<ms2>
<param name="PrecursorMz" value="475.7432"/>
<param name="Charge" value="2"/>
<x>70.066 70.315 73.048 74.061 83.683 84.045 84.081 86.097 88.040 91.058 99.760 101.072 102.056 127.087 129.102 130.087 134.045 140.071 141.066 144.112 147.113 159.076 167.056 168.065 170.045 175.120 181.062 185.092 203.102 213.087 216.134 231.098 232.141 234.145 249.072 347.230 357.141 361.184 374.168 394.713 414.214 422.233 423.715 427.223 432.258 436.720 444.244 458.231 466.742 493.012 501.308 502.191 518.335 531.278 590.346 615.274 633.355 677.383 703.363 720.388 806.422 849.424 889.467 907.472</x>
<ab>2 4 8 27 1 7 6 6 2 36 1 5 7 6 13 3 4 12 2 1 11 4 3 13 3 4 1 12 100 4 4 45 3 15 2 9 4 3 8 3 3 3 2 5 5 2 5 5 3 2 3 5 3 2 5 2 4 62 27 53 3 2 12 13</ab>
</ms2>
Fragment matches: 147.113 y1 +K, 234.145 y2 +S, 347.230 y3 +L, 518.335 y4 +K[Carbamyl], 633.355 y5 +D, 720.388 y6 +S, 849.424 y7 +E, 231.098 b2 +TE, 129.102 y1-H2O, 130.087 y1-NH3, 216.134 y2-H2O, 501.308 y4-NH3, 703.363 y6-NH3, 213.087 b2-H2O, 74.061 a1, 203.102 a2, 466.742 p-H2O 2+, 374.168 internal SDK[Carbamyl], 84.045 Imm-E-H2O, 84.081 Imm-K-NH3, 86.097 Imm-L/I, 88.040 Imm-D, 102.056 Imm-E
Sequence: TESDK[Carbamyl]LSK
Est. probability: 90%
Could also be: none close
Mods: carbamylation on K5
Elemental formula: C38H67N11O17
Theoretical neutral mass: 949.4716 Da
Precursor error: +0.2 ppm
Matched intensity: 57%
Cleavages seen: 7 of 7
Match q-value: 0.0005
Order taken from the database: none

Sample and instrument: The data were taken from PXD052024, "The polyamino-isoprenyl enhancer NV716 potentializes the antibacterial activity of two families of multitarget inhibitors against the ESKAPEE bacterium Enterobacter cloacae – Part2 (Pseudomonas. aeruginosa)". The specimen is from Pseudomonas aeruginosa BWHPSA046. The sample: strain: PAO1; material: total cell lysate; extract: streptavidin enrichment of desthiobiotin-clicked proteins. The protease here was trypsin. Data were collected on Q Exactive Plus. Fragments with a clear isotope pattern were recalculated as singly charged ions.